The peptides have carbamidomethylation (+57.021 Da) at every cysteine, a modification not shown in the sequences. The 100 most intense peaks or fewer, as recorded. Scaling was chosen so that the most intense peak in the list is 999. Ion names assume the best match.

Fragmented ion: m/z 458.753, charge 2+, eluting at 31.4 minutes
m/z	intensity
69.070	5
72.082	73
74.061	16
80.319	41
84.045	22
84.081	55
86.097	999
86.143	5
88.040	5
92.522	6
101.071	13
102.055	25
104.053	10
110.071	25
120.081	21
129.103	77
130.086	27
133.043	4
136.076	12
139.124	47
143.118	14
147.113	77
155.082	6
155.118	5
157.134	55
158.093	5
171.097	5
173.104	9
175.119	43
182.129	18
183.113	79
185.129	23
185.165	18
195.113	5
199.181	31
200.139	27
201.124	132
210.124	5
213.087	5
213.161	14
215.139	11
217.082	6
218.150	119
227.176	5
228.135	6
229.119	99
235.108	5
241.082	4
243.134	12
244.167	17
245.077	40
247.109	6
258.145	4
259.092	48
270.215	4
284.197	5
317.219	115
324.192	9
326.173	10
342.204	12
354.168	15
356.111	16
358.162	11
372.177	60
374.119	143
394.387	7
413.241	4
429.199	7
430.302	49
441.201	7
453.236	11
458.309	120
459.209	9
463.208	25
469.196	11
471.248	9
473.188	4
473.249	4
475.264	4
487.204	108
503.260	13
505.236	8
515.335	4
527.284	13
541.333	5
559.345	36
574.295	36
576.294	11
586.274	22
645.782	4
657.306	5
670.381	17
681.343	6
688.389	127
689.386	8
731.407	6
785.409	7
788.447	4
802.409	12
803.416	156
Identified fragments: 147.113: y_1 +K, 218.150: y_2 +A, 317.219: y_3 +V, 430.302: y_4 +I, 559.345: y_5 +E, 688.389: y_6 +E, 803.416: y_7 +D, 229.119: b_2 +LD, 358.162: b_3 +E, 487.204: b_4 +E, 129.103: y_1-H2O, 130.086: y_1-NH3, 200.139: y_2-H2O, 541.333: y_5-H2O, 670.381: y_6-H2O, 785.409: y_7-H2O, 469.196: b_4-H2O, 681.343: b_6-H2O, 201.124: a_2, 459.209: a_4, 185.165: internal IV-CO, 213.161: internal IV, 215.139: internal EI-CO, 217.082: internal DE-CO, 241.082: internal EE-H2O, 243.134: internal EI, 245.077: internal DE, 259.092: internal EE, 284.197: internal IVA, 324.192: internal EIV-H2O, 342.204: internal EIV, 354.168: internal EEI-H2O, 356.111: internal DEE-H2O, 372.177: internal EEI, 374.119: internal DEE, 413.241: internal EIVA, 471.248: internal EEIV, 72.082: imm. V, 84.045: imm. E-H2O, 84.081: imm. K-NH3, 86.097: imm. L/I, 88.040: imm. D, 102.055: imm. E, 689.386: y_6 iso1
Possible identities:
- LDEEIVAK - confident, 99%
PTMs: none
Intensity explained: 76%
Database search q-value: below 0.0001
Observed mass: 915.491 Da

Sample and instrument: Organism of origin: Schistosoma mansoni. The sample: material: esophageal fragment; time: adult, 45 days after mouse infection. The protease here was trypsin.